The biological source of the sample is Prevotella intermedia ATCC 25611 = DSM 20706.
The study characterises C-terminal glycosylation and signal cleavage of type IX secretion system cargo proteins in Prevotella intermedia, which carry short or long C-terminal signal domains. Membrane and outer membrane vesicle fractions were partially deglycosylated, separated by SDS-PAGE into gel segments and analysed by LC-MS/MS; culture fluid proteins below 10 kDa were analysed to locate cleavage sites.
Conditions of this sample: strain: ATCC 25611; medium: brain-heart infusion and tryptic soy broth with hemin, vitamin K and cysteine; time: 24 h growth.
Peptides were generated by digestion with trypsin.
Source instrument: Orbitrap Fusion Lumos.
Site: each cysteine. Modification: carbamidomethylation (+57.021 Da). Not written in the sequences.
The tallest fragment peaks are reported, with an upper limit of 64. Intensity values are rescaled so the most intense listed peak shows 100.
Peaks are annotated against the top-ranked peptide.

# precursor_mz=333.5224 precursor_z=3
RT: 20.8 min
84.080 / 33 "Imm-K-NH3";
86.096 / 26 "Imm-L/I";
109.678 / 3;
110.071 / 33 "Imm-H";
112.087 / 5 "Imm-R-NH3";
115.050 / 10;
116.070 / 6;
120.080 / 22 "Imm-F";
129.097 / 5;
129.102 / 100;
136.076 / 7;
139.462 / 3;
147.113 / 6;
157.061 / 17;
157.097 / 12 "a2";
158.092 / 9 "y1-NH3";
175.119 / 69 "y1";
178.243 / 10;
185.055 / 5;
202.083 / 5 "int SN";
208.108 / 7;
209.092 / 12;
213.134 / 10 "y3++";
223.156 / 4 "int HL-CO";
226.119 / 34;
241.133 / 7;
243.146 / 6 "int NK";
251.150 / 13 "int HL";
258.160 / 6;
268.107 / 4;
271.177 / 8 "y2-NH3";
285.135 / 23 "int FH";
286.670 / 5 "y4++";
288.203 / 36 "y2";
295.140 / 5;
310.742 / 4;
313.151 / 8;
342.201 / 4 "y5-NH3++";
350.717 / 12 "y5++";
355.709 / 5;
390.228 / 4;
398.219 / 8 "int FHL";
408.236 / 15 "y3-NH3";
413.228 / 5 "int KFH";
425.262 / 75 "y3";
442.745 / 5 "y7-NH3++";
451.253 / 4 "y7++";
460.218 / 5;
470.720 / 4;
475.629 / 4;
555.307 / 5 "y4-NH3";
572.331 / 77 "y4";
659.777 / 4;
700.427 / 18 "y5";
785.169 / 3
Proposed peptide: PSNKFHLR
Conf.: 99%
Alternatives: nothing close
Modifications: none; Formula: C45H71N15O11; Intensity explained: 65%; Precursor neutral mass: 997.545 Da; Peptide ends: one end was not made by the enzyme; Residues the ladder does not order: S2-N3